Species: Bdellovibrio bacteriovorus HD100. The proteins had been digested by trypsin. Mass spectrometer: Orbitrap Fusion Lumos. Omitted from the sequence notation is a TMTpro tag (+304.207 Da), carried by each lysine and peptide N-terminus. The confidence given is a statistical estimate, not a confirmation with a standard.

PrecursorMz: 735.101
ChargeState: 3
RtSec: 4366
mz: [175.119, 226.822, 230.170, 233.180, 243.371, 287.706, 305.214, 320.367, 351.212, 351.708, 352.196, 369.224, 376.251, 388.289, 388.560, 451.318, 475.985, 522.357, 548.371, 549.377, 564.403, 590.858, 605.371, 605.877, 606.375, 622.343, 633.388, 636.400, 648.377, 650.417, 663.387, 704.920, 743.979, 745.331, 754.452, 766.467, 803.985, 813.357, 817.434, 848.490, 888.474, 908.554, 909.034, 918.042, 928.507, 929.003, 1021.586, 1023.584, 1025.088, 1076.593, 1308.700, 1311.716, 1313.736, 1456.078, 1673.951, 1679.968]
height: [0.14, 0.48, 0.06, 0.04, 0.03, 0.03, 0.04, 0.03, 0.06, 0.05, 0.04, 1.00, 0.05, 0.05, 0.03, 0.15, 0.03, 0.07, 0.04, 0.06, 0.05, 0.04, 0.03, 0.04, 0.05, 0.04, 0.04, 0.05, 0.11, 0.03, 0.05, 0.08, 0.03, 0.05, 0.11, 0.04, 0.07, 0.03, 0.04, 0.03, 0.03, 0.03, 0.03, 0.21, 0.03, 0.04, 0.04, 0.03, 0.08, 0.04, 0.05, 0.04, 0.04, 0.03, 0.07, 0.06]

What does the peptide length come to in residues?
Number of residues: 15.

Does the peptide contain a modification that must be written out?
No, nothing to report.

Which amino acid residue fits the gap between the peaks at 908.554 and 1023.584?
The step is 115.030; aspartate (D) has residue mass 115.027 and matches it.

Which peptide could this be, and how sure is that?
- ASIGKDDLVVLDPPR	99%

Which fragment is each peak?
369.22 [y3], 918.04 [b12^2], 175.12 [y1], 648.38 [b7^2], 754.45 [b9^2], 704.92 [b8^2], 803.99 [b10^2], 351.21 [y3-18], 376.25 [b1], 633.39 [b4], 548.37 [a3], 352.20 [y3-17], 305.21 [whole tag], 590.86 [b6^2], 908.55 [y8], 1023.58 [y9], 909.03 [b12-18^2]